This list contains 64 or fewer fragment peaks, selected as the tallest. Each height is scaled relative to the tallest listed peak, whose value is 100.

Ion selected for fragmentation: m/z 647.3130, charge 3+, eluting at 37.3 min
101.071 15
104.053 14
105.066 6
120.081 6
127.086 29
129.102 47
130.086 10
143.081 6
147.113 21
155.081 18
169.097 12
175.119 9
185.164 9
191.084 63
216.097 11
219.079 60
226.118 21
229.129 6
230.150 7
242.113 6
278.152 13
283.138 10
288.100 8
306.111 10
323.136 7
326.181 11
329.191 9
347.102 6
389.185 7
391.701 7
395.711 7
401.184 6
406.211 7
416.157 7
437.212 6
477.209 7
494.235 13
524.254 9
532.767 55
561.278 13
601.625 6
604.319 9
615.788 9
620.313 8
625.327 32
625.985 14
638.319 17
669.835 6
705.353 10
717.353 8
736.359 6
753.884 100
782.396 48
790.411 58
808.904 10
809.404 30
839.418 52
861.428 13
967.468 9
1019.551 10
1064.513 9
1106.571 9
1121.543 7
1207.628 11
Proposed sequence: M(ox)ASQPAMTSTKPSTVQMK
Chance of being right: 0.99
Molecular formula: C79H138N22O28S3 | Calculated mass: 1938.9213 Da | Error: -2.1 ppm | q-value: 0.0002 | Order taken from the database: M1-A2, T8-S9, T10-K11, P12-V15
Ion assignments:
101.071 15 imm(Q)
104.053 14 imm(M)
105.066 6 unknown
120.081 6 unknown
127.086 29 unknown
129.102 47 y(1)-H2O+
130.086 10 y(1)-NH3+
143.081 6 unknown
147.113 21 y(1)+
155.081 18 b(2)-CH4SO+
169.097 12 int. PA
175.119 9 unknown
185.164 9 unknown
191.084 63 a(2)+
216.097 11 int. SQ
219.079 60 b(2)+
226.118 21 int. QP
229.129 6 unknown
230.150 7 int. TK
242.113 6 b(3)-CH4SO+
278.152 13 y(2)+
283.138 10 unknown
288.100 8 b(3)-H2O+
306.111 10 b(3)+
323.136 7 unknown
326.181 11 unknown
329.191 9 unknown
347.102 6 unknown
389.185 7 y(3)-NH3+
391.701 7 unknown
395.711 7 y(7)++
401.184 6 int. PAMT
406.211 7 y(3)+
416.157 7 b(4)-H2O+
437.212 6 unknown
477.209 7 unknown
494.235 13 unknown
524.254 9 unknown
532.767 55 unknown
561.278 13 unknown
601.625 6 unknown
604.319 9 y(11)++
615.788 9 unknown
620.313 8 unknown
625.327 32 unknown
625.985 14 unknown
638.319 17 unknown
669.835 6 y(12)++
705.353 10 y(13)++
717.353 8 unknown
736.359 6 unknown
753.884 100 y(14)++
782.396 48 unknown
790.411 58 y(7)+
808.904 10 y(15)-H2O++
809.404 30 y(15)-NH3++
839.418 52 unknown
861.428 13 y(16)++
967.468 9 unknown
1019.551 10 y(9)+
1064.513 9 unknown
1106.571 9 unknown
1121.543 7 unknown
1207.628 11 y(11)+

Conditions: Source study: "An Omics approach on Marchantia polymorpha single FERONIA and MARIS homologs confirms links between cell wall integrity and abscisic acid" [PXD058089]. Source species: Marchantia polymorpha. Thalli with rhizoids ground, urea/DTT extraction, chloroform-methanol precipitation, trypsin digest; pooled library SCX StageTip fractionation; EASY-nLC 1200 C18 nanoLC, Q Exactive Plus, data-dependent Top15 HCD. Protease for the digest: trypsin. The peptide ions were fragmented by HCD; the mass spectrometer was Q Exactive Plus.